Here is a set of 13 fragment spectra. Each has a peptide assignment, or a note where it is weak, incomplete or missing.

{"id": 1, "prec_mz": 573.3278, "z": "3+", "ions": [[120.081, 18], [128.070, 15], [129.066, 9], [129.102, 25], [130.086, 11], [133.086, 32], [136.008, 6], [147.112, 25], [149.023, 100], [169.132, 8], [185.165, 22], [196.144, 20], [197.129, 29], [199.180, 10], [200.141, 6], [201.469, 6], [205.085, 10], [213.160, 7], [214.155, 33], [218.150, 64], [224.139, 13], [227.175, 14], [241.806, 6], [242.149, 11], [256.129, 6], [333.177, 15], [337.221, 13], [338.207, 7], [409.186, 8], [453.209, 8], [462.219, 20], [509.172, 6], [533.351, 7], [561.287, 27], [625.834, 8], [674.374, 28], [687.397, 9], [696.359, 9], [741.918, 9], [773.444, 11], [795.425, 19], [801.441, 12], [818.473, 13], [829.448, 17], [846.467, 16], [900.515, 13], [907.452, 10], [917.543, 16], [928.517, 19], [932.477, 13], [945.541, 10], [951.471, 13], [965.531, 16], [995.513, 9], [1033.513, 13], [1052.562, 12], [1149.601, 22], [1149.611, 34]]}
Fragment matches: -
Sequences that fit: unknown
Observed mass: 1716.962 Da

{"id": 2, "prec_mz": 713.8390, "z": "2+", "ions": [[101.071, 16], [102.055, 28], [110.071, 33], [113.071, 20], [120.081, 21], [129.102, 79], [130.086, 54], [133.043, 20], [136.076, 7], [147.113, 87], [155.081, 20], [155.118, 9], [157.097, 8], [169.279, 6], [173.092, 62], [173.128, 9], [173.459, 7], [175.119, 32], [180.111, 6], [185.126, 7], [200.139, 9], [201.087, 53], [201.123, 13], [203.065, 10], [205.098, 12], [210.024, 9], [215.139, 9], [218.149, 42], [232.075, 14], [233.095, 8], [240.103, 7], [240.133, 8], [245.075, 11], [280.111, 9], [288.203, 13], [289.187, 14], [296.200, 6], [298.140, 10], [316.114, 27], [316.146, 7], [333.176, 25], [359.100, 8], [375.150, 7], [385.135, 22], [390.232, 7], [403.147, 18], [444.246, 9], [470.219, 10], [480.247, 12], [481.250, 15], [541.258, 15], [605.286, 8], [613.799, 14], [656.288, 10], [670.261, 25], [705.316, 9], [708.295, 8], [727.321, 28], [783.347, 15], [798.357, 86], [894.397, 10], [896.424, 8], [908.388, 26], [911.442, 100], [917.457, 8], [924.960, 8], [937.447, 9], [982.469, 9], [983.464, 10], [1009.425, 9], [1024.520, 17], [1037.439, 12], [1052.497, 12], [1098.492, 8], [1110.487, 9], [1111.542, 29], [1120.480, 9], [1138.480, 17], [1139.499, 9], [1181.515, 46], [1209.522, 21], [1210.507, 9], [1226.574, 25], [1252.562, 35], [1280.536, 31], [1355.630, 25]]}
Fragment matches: [(147.113, "y1"), (218.149, "y2"), (289.187, "y3"), (390.232, "y4"), (541.258, "y5"), (656.288, "y6"), (727.321, "y7"), (798.357, "y8"), (911.442, "y9"), (1024.520, "y10"), (1226.574, "y12"), (613.799, "y12^2+"), (1355.630, "y13"), (201.087, "b2"), (316.114, "b3"), (403.147, "b4"), (1037.439, "b10"), (1138.480, "b11"), (1209.522, "b12"), (129.102, "y1-H2O"), (130.086, "y1-NH3"), (200.139, "y2-H2O"), (201.123, "y2-NH3"), (605.286, "y12-NH3^2+"), (385.135, "b4-H2O"), (1120.480, "b11-H2O"), (173.092, "a2"), (375.150, "a4"), (1110.487, "a11"), (705.316, "precursor-NH3^2+"), (185.126, "LA internal"), (203.065, "DS internal"), (245.075, "ED internal"), (102.055, "imm E")]
Sequences that fit:
1. AEDSLLAADETAAK with a sodium ion in place of a proton (+21.982 Da) (unlocalised)	good
Observed mass: 1425.663 Da

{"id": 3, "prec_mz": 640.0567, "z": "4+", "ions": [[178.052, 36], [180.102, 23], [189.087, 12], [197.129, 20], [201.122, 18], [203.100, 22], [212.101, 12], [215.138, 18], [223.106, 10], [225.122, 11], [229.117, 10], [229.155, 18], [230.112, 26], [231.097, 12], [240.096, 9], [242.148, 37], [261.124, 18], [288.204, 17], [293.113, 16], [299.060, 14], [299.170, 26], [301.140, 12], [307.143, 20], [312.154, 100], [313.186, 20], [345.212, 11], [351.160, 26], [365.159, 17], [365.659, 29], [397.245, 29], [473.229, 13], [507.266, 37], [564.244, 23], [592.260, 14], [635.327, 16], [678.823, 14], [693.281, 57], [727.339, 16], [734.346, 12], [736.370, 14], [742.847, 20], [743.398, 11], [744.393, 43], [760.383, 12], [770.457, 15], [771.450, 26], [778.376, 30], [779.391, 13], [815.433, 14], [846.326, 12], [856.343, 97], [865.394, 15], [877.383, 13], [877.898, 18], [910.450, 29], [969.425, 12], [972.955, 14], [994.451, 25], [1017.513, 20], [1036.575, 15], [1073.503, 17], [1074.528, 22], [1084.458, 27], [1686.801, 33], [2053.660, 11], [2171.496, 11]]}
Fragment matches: [(507.266, "y4"), (635.327, "y5"), (736.370, "y6"), (678.823, "y11^2+"), (742.847, "y12^2+"), (778.376, "y13^2+"), (1686.801, "y14"), (242.148, "b2"), (1073.503, "b9"), (734.346, "y12-NH3^2+"), (225.122, "b2-NH3")]
Sequences that fit:
1. LQEDKEQMAQQLVEETQGFQR with a sodium ion in place of a proton (+21.982 Da) (unlocalised)	tentative
Observed mass: 2556.198 Da

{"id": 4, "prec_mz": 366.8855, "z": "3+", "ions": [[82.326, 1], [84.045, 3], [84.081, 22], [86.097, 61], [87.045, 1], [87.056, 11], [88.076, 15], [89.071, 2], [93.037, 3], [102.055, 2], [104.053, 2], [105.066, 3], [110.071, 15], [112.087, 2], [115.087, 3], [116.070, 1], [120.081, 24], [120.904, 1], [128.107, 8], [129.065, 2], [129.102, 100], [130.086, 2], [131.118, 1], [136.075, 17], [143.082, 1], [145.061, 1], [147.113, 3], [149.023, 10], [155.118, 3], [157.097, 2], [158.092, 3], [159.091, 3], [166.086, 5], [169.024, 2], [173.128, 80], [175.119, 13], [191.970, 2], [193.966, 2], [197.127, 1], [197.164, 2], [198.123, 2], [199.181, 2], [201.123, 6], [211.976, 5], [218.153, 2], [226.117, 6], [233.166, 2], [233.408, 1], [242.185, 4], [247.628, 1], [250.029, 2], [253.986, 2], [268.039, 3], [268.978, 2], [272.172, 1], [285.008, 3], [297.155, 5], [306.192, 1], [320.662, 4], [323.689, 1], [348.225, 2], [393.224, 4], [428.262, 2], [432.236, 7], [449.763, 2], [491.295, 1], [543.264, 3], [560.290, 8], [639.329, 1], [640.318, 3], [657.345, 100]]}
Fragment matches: [(175.119, "y1"), (432.236, "y3"), (560.290, "y4"), (657.345, "y5"), (393.224, "y6^2+"), (449.763, "y7^2+"), (201.123, "b2"), (158.092, "y1-NH3"), (543.264, "y4-NH3"), (640.318, "y5-NH3"), (320.662, "y5-NH3^2+"), (173.128, "a2"), (198.123, "PQ-CO internal"), (226.117, "PQ internal"), (242.185, "LK internal"), (297.155, "PQA internal"), (84.045, "imm Q-NH3"), (84.081, "imm K-NH3"), (86.097, "imm L/I"), (112.087, "imm R-NH3"), (159.091, "imm W")]
Sequences that fit:
1. SILKPQAWR	firm
Theoretical neutral mass: 1097.6346 Da | Share of listed intensity explained: 54% | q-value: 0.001 | Observed mass: 1097.635 Da

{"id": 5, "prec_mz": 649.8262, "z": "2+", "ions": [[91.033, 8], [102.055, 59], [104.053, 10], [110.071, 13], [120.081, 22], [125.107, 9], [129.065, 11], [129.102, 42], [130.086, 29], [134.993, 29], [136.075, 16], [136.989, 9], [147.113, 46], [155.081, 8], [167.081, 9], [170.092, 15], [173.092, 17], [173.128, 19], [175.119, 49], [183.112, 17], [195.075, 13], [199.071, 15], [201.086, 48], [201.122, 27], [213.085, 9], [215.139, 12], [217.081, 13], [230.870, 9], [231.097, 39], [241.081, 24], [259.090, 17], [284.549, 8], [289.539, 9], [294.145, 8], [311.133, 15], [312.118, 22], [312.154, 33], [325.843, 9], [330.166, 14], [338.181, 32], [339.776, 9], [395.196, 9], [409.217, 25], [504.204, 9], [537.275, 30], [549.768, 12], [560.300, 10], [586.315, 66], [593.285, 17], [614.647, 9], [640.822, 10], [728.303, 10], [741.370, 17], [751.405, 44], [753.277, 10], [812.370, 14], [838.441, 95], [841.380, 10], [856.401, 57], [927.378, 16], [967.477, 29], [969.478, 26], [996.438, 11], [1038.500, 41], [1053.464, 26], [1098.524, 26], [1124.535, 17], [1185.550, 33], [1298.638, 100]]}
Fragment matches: [(147.113, "y1"), (741.370, "y7"), (856.401, "y8"), (969.478, "y9"), (1098.524, "y10"), (549.768, "y10^2+"), (1185.550, "y11"), (593.285, "y11^2+"), (201.122, "b2"), (330.166, "b3"), (996.438, "b9"), (1053.464, "b10"), (129.102, "y1-H2O"), (130.086, "y1-NH3"), (183.112, "b2-H2O"), (312.154, "b3-H2O"), (173.128, "a2"), (640.822, "precursor-H2O^2+"), (1298.638, "precursor"), (102.055, "imm E")]
Sequences that fit:
1. LSEIDVSTEGVK and a sodium ion in place of a proton (+21.982 Da), position not fixed by the fragments	good
Source protein: EF-hand domain-containing protein D2 (Efhd2, Q4FZY0) | Observed mass: 1297.638 Da

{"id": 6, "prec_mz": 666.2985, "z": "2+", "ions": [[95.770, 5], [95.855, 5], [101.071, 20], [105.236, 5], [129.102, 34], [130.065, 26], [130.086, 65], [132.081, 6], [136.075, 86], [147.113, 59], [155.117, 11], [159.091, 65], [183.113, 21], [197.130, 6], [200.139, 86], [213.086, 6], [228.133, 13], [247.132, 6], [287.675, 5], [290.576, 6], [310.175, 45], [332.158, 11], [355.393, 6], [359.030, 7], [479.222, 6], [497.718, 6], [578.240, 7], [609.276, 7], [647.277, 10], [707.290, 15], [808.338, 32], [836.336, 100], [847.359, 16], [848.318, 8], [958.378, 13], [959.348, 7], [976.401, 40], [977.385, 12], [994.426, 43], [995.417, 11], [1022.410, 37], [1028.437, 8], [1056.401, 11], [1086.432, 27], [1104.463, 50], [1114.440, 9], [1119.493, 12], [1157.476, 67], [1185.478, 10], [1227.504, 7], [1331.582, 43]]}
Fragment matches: [(147.113, "y1"), (310.175, "y2"), (647.277, "y4"), (847.359, "y6"), (976.401, "y7"), (1104.463, "y8"), (609.276, "y9^2+"), (228.133, "b2"), (836.336, "b7"), (1022.410, "b8"), (1185.478, "b9"), (129.102, "y1-H2O"), (130.086, "y1-NH3"), (479.222, "y3-NH3"), (200.139, "a2"), (808.338, "a7"), (994.426, "a8"), (1331.582, "precursor"), (101.071, "imm Q"), (136.075, "imm Y"), (159.091, "imm W")]
Sequences that fit:
1. NLQEAEEWYK plus a sodium ion in place of a proton (+21.982 Da), site not determined	good
Observed mass: 1330.582 Da

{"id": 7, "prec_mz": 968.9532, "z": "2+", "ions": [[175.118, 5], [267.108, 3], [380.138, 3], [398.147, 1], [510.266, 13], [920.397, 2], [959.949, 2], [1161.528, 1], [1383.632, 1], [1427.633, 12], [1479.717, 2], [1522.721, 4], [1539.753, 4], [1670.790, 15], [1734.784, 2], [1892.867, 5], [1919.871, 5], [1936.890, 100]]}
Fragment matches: -
Sequences that fit: unknown
Observed mass: 1935.892 Da

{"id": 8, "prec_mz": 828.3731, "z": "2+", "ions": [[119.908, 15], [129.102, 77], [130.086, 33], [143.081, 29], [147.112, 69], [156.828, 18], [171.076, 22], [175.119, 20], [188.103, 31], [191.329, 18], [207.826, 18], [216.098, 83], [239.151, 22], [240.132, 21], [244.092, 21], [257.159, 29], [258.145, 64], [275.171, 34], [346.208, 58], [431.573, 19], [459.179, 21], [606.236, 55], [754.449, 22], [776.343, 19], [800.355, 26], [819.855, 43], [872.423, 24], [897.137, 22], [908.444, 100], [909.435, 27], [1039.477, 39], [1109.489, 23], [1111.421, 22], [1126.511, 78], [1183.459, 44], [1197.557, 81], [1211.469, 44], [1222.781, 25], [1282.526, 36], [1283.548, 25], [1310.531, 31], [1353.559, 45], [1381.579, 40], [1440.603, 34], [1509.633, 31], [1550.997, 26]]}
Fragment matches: [(147.112, "y1"), (275.171, "y2"), (346.208, "y3"), (908.444, "y8"), (1039.477, "y9"), (1126.511, "y10"), (1197.557, "y11"), (216.098, "b2"), (459.179, "b4"), (1211.469, "b11"), (1310.531, "b12"), (1381.579, "b13"), (1509.633, "b14"), (129.102, "y1-H2O"), (130.086, "y1-NH3"), (257.159, "y2-H2O"), (258.145, "y2-NH3"), (1109.489, "y10-NH3"), (188.103, "a2"), (1183.459, "a11"), (1282.526, "a12"), (819.855, "precursor-NH3^2+"), (244.092, "DQ internal")]
Sequences that fit:
1. NTDQASMPENTVAQK, carrying a sodium ion in place of a proton (+21.982 Da) at an undetermined site	good
Observed mass: 1654.732 Da

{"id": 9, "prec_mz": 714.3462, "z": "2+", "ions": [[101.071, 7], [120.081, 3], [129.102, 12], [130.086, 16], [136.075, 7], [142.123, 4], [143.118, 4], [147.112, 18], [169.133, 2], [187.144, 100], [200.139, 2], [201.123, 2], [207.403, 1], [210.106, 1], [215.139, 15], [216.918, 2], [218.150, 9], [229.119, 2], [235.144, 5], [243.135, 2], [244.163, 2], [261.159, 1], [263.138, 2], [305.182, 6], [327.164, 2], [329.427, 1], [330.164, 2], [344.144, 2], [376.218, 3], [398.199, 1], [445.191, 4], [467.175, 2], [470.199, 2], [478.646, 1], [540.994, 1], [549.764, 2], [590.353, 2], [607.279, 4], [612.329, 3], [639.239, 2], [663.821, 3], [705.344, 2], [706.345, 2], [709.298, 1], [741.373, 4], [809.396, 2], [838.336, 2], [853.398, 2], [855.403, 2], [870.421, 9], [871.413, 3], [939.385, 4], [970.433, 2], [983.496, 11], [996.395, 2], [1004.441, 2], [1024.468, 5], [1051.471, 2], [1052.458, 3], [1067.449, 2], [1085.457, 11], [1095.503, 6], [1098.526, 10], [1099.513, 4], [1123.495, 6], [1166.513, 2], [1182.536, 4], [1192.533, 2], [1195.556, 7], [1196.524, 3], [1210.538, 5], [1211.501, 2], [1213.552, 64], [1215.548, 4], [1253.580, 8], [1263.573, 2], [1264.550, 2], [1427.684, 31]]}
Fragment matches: [(147.112, "y1"), (218.150, "y2"), (305.182, "y3"), (376.218, "y4"), (590.353, "y6"), (741.373, "y7"), (870.421, "y8"), (983.496, "y9"), (1098.526, "y10"), (549.764, "y10^2+"), (1213.552, "y11"), (607.279, "y11^2+"), (663.821, "y12^2+"), (215.139, "b2"), (330.164, "b3"), (445.191, "b4"), (838.336, "b7"), (939.385, "b8"), (1052.458, "b9"), (1123.495, "b10"), (1210.538, "b11"), (129.102, "y1-H2O"), (130.086, "y1-NH3"), (200.139, "y2-H2O"), (201.123, "y2-NH3"), (853.398, "y8-NH3"), (1195.556, "y11-H2O"), (1196.524, "y11-NH3"), (1192.533, "b11-H2O"), (1263.573, "b12-H2O"), (187.144, "a2"), (705.344, "precursor-H2O^2+"), (1427.684, "precursor"), (229.119, "ID internal"), (243.135, "LE internal"), (344.144, "IDD internal")]
Sequences that fit:
1. TIDDLEETLASAK plus a sodium ion in place of a proton (+21.982 Da), site not determined	good
Source protein: Isoform 2 of Tropomyosin beta chain (Tpm2, P58775-2) | Observed mass: 1426.678 Da

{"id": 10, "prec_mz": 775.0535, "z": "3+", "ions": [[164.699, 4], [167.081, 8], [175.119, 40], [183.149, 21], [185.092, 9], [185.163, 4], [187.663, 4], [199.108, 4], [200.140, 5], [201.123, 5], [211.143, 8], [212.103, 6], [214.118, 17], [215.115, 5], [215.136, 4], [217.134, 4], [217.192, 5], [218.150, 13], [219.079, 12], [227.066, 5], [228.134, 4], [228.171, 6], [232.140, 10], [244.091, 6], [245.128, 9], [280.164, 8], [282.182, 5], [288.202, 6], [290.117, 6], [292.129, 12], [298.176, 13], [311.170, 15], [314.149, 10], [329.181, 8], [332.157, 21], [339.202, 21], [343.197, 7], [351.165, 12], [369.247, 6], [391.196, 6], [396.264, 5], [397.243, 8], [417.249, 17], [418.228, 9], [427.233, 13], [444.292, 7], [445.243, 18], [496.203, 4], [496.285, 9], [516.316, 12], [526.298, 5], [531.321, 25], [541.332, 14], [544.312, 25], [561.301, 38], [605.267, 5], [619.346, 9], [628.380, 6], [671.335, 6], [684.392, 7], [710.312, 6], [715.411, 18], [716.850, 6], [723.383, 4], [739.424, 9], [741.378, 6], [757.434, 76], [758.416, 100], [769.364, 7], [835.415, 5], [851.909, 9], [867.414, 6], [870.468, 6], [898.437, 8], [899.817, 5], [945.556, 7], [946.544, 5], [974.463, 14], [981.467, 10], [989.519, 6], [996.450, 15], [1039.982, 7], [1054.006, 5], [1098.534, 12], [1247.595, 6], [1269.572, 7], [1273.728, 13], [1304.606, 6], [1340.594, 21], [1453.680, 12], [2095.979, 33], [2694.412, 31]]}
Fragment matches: [(218.150, "y2"), (311.170, "y5^2+"), (996.450, "y8"), (1269.572, "y10"), (1340.594, "y11"), (1453.680, "y12"), (898.437, "y15^2+"), (2095.979, "y18"), (228.171, "b2"), (343.197, "b3"), (870.468, "b8"), (851.909, "b15^2+"), (200.140, "y2-H2O"), (201.123, "y2-NH3"), (329.181, "y3-NH3"), (741.378, "y6-NH3"), (1039.982, "y18-NH3^2+"), (211.143, "b2-NH3")]
Sequences that fit:
1. KVDGQQTIIAC[Carbamidomethyl]IESHQFQAK, carrying a sodium ion in place of a proton (+21.982 Da) at an undetermined site	tentative
Observed mass: 2322.139 Da

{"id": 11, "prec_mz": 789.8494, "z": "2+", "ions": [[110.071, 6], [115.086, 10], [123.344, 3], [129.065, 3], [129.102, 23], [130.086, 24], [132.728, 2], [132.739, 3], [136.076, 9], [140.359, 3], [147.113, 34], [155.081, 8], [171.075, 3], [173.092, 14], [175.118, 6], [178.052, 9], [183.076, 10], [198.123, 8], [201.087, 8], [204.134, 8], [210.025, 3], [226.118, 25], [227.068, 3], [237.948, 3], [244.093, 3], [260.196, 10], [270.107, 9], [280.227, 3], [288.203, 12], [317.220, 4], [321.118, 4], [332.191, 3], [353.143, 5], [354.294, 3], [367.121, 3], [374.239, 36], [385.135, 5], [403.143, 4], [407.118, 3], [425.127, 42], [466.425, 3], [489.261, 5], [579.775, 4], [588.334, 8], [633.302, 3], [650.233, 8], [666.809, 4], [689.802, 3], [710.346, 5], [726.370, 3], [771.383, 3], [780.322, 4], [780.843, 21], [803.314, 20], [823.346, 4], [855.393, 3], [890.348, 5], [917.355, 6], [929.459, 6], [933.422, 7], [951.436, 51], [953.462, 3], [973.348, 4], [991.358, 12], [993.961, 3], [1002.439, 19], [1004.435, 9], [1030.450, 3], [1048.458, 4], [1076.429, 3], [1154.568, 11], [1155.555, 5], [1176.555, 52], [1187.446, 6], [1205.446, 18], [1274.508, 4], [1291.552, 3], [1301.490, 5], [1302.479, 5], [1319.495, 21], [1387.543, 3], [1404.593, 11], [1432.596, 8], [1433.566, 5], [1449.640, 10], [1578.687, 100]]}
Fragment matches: [(147.113, "y1"), (260.196, "y2"), (317.220, "y3"), (374.239, "y4"), (489.261, "y5"), (588.334, "y6"), (929.459, "y9"), (1154.568, "y11"), (689.802, "y13^2+"), (1449.640, "y14"), (201.087, "b2"), (425.127, "b4"), (650.233, "b6"), (991.358, "b9"), (1205.446, "b11"), (1319.495, "b13"), (1432.596, "b14"), (129.102, "y1-H2O"), (130.086, "y1-NH3"), (183.076, "b2-H2O"), (270.107, "b3-H2O"), (407.118, "b4-H2O"), (973.348, "b9-H2O"), (1187.446, "b11-H2O"), (1301.490, "b13-H2O"), (1302.479, "b13-NH3"), (173.092, "a2"), (1404.593, "a14"), (780.843, "precursor-H2O^2+"), (1578.687, "precursor")]
Sequences that fit:
1. EASDPQPEDVDGGLK, carrying a sodium ion in place of a proton (+21.982 Da) at an undetermined site	good
Observed mass: 1577.684 Da

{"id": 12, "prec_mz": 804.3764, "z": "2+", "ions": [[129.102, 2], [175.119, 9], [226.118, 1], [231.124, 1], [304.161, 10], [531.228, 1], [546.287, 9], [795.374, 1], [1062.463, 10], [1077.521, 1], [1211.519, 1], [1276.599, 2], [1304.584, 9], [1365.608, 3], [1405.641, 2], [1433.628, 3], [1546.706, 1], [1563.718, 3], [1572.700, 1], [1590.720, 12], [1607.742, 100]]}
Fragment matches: [(175.119, "y1"), (304.161, "y2"), (546.287, "y4"), (1077.521, "y9"), (1365.608, "y11"), (531.228, "b4"), (1062.463, "b9"), (1304.584, "b11"), (1433.628, "b12"), (1211.519, "y10-NH3"), (226.118, "b2-NH3"), (1276.599, "a11"), (1405.641, "a12"), (795.374, "precursor-H2O^2+"), (1607.742, "precursor")]
Sequences that fit:
1. NKHEAMITDLEER and a sodium ion in place of a proton (+21.982 Da), position not fixed by the fragments	tentative
Observed mass: 1606.738 Da

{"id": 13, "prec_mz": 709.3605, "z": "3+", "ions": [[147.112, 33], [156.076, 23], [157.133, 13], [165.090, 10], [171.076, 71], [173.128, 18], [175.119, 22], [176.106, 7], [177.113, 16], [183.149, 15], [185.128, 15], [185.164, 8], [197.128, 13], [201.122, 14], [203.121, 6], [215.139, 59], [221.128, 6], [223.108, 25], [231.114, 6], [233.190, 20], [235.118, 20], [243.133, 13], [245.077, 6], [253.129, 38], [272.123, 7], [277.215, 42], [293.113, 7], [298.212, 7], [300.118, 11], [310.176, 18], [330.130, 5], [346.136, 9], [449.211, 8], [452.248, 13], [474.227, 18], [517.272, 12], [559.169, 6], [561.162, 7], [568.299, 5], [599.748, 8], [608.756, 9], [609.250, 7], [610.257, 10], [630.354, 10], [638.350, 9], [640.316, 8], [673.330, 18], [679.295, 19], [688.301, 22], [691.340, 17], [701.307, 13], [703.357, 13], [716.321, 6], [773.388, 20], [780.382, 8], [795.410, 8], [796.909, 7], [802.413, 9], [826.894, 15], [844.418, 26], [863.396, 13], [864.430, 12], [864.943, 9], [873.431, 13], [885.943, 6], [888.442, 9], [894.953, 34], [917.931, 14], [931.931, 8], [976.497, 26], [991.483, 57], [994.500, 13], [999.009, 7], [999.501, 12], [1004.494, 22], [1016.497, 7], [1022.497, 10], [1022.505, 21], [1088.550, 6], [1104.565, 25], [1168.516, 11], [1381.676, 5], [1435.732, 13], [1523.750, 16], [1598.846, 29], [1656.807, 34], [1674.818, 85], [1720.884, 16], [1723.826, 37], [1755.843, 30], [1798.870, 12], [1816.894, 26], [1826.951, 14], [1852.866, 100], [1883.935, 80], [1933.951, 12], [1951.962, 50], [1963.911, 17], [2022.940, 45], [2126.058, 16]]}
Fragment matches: [(147.112, "y1"), (310.176, "y2"), (452.248, "y4"), (844.418, "y8"), (991.483, "y9"), (1104.565, "y10"), (1435.732, "y13"), (1720.884, "y15"), (1883.935, "y16"), (999.009, "y17^2+"), (243.133, "b2"), (691.340, "b5"), (1022.505, "b8"), (568.299, "b9^2+"), (1674.818, "b14"), (873.431, "b15^2+"), (1816.894, "b16"), (673.330, "b5-H2O"), (1004.494, "b8-H2O"), (1656.807, "b14-H2O"), (864.430, "b15-H2O^2+"), (1798.870, "b16-H2O"), (215.139, "a2"), (703.357, "precursor-H2O^3+"), (2126.058, "precursor"), (449.211, "YER internal")]
Sequences that fit:
1. ELYERPPHLFAIADAAYK plus a sodium ion in place of a proton (+21.982 Da), site not determined	good
Source protein: Unconventional myosin-Id (Myo1d, Q63357) | Observed mass: 2125.060 Da

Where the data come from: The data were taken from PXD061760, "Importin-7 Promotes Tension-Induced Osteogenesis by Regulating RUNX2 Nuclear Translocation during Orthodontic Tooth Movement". Taxon: Rattus norvegicus. The peptides result from digestion with trypsin. Which instrument? Q Exactive. Fragments with a clear isotope pattern were recalculated as singly charged ions.